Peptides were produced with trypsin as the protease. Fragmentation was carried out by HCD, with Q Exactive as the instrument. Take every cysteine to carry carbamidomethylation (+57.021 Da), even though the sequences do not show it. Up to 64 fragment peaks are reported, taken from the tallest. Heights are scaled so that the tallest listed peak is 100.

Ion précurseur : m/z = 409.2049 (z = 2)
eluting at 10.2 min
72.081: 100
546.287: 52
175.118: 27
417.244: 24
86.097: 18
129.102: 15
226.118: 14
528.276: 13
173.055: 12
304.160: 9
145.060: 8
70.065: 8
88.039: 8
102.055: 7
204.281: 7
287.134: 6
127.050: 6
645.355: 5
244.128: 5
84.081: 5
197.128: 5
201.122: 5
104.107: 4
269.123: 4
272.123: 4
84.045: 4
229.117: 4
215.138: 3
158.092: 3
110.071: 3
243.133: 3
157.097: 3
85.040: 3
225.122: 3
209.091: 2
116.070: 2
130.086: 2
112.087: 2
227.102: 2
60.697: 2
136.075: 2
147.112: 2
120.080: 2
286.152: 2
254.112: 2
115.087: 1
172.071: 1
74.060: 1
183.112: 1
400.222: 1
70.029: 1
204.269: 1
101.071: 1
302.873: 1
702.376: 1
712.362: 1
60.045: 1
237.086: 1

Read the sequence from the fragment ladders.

The uncharged mass of the precursor at m/z 409.2049 (2+) is 816.395 Da.

The y ions, taken from the C-terminus, build up from water plus a proton (19.018):
y1 175.118: +156.100 = R
y2 304.160: +129.042 = E
y3 417.244: +113.084 = L/I
y4 546.287: +129.043 = E
y5 645.355: +99.068 = V
y6 702.376: +57.021 = G
Going from the last y ion to the whole peptide (MH+): 115.03 = D

Start at 1.007 (a proton) and follow the b series from the N-terminus:
b2 173.055: +172.048 = perhaps D + G (order unknown)
b3 272.123: +99.068 = V

The matching sequence is DGVEIER, which has a calculated mass of 816.398 Da. The mass differences alone cannot distinguish L from I.

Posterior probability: 99%
Fragment ions: {"y1": 175.12, "y2": 304.16, "y3": 417.24, "y4": 546.29, "y5": 645.36, "y6": 702.38, "b2": 173.06, "b3": 272.12, "y1-NH3": 158.09, "y2-H2O": 286.15, "y2-NH3": 287.13, "y3-NH3": 400.22, "y4-H2O": 528.28, "b3-H2O": 254.11, "a1": 88.04, "a2": 145.06, "a3": 244.13, "GV-CO internal": 129.10, "GV internal": 157.10, "VE-CO internal": 201.12, "EI-CO internal": 215.14, "EI-H2O internal": 225.12, "VE internal": 229.12, "EI internal": 243.13, "immonium V": 72.08, "immonium E-H2O": 84.05, "immonium L/I": 86.10, "immonium E": 102.06, "immonium R-NH3": 112.09}